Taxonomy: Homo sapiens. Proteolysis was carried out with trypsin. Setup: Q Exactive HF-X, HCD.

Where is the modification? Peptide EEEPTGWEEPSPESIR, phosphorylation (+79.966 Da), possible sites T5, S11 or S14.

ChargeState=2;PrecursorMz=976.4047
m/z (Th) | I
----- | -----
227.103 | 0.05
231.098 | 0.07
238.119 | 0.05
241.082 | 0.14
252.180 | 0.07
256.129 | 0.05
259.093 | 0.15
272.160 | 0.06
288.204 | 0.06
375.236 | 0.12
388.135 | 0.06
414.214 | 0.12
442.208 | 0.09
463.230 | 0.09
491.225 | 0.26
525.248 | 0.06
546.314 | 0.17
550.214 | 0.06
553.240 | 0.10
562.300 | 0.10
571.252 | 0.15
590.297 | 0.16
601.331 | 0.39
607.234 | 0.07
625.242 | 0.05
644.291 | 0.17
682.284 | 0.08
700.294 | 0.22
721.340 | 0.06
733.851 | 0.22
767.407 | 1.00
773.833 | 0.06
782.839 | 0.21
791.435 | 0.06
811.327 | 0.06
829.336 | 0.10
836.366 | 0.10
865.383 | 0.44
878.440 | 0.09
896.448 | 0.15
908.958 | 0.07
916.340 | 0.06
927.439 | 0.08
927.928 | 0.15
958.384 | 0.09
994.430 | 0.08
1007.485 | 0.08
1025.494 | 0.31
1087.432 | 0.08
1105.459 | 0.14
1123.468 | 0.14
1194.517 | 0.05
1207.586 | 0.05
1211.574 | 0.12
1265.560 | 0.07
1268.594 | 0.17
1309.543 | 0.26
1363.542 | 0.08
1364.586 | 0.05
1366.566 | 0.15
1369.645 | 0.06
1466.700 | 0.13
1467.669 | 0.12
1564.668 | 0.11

Modified at S11: EEEPTGWEEPS[Phospho]PESIR. Agreement with y3+ at 375.236 and y5+ at 601.331 is found for S11 but not for S14. The ions y7+ at 865.383, y10+ at 1309.543 and y11+ at 1366.566 fit S11 and not T5.

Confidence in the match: 99%
Labelled peaks:
227.103	int. EP
231.098	a2+
238.119	int. PTG-H2O
241.082	b2-H2O+
256.129	int. PTG
259.093	b2+
288.204	y2+
375.236	y3+
388.135	b3+
442.208	int. PTGW
571.252	int. PTGWE
601.331	y5+
625.242	b6-H2O+
700.294	int. PTGWEE
733.851	y13-H3PO4++
767.407	y7-H3PO4+
773.833	y13-H2O++
782.839	y13++
811.327	b7-H2O+
829.336	b7+
865.383	y7+
896.448	y8-H3PO4+
958.384	b8+
994.430	y8+
1025.494	y9-H3PO4+
1087.432	b9+
1105.459	y9-H2O+
1123.468	y9+
1211.574	y10-H3PO4+
1268.594	y11-H3PO4+
1309.543	y10+
1366.566	y11+
1369.645	y12-H3PO4+
1466.700	y13-H3PO4+
1564.668	y13+